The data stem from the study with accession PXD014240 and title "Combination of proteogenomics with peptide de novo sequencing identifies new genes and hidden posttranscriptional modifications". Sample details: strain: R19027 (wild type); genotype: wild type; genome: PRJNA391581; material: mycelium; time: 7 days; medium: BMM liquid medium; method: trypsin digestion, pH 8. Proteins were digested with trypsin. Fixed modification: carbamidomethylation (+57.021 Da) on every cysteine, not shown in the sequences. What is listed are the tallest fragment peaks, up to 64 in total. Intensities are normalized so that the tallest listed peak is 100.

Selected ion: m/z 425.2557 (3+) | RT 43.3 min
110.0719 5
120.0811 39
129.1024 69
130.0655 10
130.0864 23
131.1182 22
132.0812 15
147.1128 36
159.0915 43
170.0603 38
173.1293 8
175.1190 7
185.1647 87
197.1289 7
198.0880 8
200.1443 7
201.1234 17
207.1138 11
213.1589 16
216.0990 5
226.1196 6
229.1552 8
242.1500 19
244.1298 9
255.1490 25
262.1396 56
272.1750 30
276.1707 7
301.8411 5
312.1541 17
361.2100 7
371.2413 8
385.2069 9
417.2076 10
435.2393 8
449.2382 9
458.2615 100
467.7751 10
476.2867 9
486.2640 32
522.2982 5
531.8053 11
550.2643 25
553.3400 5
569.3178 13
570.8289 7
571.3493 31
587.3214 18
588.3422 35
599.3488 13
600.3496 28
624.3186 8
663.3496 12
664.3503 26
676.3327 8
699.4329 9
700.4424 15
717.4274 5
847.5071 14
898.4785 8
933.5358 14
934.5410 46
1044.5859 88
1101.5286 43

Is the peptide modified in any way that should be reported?
No modifications to list.

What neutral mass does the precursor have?
The expression (m/z − 1.00728) × 3 evaluates to 1272.745 Da.

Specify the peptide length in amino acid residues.
The peptide is 11 residues long.

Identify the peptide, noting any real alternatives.
VLQSFKLPVDK (99%)

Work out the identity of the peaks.
  120.0811 immonium F
  129.1024 y1-H2O
  130.0864 y1-NH3
  147.1128 y1
  185.1647 a2
  213.1589 b2
  244.1298 y2-H2O
  262.1396 y2
  312.1541 PVD internal
  361.2100 y3
  458.2615 y4
  476.2867 SFKL internal
  522.2982 y9-H2O++
  553.3400 y5-H2O
  571.3493 y5
  699.4329 y6
  933.5358 y8
  1044.5859 y9-NH3

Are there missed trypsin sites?
Cleavage was missed after K6, for a total of 1.

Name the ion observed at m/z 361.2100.
m/z 361.2100 corresponds to y3, i.e. the last 3 residues (VDK), charge 1+.

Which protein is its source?
DEAD/DEAH box helicase (SMACR_01134, A0A8S8ZM46), residues 665 to 675.

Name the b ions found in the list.
b2.